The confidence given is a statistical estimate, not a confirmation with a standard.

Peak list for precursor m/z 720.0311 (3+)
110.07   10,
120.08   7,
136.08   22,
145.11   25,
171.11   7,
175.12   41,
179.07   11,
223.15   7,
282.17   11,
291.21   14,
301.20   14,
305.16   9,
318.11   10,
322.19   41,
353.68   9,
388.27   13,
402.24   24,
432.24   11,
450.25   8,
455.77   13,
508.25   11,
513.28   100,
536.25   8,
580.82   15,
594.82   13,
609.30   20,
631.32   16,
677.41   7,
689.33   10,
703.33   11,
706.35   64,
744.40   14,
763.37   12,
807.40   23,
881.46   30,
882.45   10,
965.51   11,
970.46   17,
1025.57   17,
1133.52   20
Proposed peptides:
* [iTRAQ4plex]-HIK[iTRAQ4plex]ENDYYTPTGEFR (high)
PTMs: an iTRAQ 4-plex tag on the N-terminus and an iTRAQ 4-plex tag on K3 | Calculated monoisotopic mass: 2157.0735 Da | Error: -0.9 ppm | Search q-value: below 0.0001 | Protein's organism: Mus musculus | Neutral mass: 2157.071 Da
Assignments: b6 2+ = 513.28, y6 = 706.35, y2 = 322.19, y1 = 175.12, whole tag = 145.11, int(K[iTRAQ4plex]E) = 402.24, y7 = 807.40, imm(Y) = 136.08, y9 = 1133.52, y5 = 609.30, y8 = 970.46, b6 = 1025.57, int(K[iTRAQ4plex]END) = 631.32, b5 2+ = 455.77, b7 2+ = 594.82, b1 = 282.17, y4 = 508.25, y6-NH3 = 689.33, imm(H) = 110.07, y2-NH3 = 305.16, y6 2+ = 353.68, imm(F) = 120.08

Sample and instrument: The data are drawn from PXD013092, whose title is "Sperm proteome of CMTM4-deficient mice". Taxon: Mus musculus. Experimental condition: material: sperm; itraq mix: Cmtm4 knockout and wild type. Enzyme: trypsin. The data come from Q Exactive.